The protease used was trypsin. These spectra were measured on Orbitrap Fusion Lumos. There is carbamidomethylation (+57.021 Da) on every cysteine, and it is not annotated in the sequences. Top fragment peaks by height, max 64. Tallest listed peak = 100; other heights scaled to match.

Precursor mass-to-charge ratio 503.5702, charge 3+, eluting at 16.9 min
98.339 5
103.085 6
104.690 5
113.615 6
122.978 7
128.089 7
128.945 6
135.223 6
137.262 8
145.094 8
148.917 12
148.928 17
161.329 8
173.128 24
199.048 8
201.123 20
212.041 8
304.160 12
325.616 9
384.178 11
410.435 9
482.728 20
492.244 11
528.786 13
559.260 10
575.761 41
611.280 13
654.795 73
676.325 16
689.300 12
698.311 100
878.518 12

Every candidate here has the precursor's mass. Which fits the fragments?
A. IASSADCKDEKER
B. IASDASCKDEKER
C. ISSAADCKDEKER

Choice C (ISSAADCKDEKER).

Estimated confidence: firm, 99%
Annotated peaks:
  304.160 y2
  676.325 y5
  482.728 y7^2+
  575.761 y9^2+
  611.280 y10^2+
  654.795 y11^2+
  698.311 y12^2+
  201.123 b2
  689.300 y12-H2O^2+
  173.128 a2